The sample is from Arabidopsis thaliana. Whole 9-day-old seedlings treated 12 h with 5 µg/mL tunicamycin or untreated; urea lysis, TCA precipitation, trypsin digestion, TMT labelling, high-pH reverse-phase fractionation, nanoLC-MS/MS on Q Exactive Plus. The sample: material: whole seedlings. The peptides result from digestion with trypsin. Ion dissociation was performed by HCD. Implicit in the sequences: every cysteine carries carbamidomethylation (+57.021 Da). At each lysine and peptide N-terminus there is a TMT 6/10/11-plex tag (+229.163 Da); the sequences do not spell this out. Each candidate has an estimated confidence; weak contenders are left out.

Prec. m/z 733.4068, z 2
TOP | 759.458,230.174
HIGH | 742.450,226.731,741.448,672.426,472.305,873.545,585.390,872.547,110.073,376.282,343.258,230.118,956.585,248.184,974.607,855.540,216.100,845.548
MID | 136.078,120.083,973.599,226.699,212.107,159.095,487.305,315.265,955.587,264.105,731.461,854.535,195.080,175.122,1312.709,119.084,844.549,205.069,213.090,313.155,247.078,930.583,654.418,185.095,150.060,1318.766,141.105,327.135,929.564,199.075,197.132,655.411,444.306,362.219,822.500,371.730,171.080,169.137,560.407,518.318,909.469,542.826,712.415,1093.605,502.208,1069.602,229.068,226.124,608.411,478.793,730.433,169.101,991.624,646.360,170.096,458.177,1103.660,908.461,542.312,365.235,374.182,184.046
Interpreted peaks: y1 +M (150.060), y2 +N (264.105), b1 +I (343.258), b2 +E (472.305), b3 +L (585.390), b4 +S (672.426), b5 +S (759.458), b6 +L (872.547), b7 +T (973.599), y2-NH3 (247.078), b4-H2O (654.418), b5-H2O (741.448), b6-H2O (854.535), b7-H2O (955.587), a1 (315.265), a2 (444.306), a5 (731.461), a6 (844.549), tag ion (230.174), b4-H2O isotope (655.411)
Best match: IELSSLTQTNM
Estimated confidence: secure, 99%
Mods: only the fixed ones; Molecular formula: C59[13C]4H109N14[15N]O22S; Precursor mass error: +20.0 ppm; Bonds covered: 9 of 10; Neutral mass: 1464.799 Da